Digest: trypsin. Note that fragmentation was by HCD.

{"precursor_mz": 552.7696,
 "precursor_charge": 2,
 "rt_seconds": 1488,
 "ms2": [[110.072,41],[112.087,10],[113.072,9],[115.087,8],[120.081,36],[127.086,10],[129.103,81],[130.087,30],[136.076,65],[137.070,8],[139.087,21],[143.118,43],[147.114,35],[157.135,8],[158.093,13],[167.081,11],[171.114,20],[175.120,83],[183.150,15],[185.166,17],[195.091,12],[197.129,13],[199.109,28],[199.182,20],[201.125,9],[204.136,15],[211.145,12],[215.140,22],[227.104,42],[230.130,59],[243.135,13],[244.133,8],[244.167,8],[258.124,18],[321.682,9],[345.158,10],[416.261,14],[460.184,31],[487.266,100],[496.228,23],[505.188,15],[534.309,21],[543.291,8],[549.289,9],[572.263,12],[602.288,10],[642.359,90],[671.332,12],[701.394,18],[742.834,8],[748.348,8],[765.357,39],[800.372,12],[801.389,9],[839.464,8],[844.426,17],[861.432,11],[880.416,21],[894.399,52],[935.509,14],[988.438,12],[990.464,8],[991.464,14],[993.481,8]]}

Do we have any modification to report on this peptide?
No modification to report.

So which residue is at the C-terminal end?
That is arginine (R).

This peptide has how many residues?
A total of 9 residues.

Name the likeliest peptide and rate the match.
1) LPEYDPSQR (prob. 0.99)

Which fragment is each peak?
112.087 is immonium R-NH3 | 136.076 is immonium Y | 158.093 is y(1)-NH3 | 175.120 is y(1) | 183.150 is a(2) | 211.145 is b(2) | 244.133 is y(4) 2+ | 487.266 is y(4) | 496.228 is y(8) 2+ | 602.288 is y(5) | 765.357 is y(6) | 894.399 is y(7) | 991.464 is y(8)

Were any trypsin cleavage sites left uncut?
Missed cleavages: none.